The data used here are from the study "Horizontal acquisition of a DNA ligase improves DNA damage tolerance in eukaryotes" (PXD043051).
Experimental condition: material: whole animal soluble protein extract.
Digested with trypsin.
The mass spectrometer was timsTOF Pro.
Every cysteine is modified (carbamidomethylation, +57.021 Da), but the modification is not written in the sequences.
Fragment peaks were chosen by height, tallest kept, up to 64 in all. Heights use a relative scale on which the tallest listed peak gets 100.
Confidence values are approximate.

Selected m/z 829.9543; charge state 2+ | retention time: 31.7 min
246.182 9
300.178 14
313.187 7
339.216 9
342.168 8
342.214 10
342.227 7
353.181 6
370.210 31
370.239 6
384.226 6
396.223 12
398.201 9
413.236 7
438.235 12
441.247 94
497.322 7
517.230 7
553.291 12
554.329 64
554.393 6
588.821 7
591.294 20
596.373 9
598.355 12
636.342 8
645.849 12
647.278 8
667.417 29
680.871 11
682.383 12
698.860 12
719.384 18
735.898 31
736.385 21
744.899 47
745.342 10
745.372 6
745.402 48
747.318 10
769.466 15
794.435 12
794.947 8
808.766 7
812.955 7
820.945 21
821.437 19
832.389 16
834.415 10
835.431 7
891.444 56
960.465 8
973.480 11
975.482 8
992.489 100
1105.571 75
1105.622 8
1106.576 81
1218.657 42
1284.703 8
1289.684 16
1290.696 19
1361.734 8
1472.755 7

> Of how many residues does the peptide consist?
Residues: 16.

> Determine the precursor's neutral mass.
Result 1657.894 Da; calc: (m/z − 1.00728) × 2.

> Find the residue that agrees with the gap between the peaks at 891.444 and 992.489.
That is a gap of 101.045, so it matches threonine (T) (residue mass 101.048).

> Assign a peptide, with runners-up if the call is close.
AVQAAILTGDKSEEVK
Reliability: 99%

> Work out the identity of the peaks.
y9 at 992.49, b5 at 441.25, y10 iso1 at 1106.58, y10 at 1105.57, b6 at 554.33, y8 at 891.44, y14^2 iso1 at 745.40, y14^2 at 744.90, y11 at 1218.66, b4 at 370.21, y14-18^2 at 735.90, b7 at 667.42, parent-18^2 at 820.95, y14-17^2 at 736.39, y5 at 591.29, y12 iso1 at 1290.70, parent-17^2 at 821.44, y12 at 1289.68, y10^2 at 553.29, y15^2 at 794.44, b14-17^2 at 698.86, y13^2 at 680.87, y7 at 834.42, a4 at 342.21, y2 at 246.18, y12-18^2 at 636.34, int. QAAI at 384.23, b4-17 at 353.18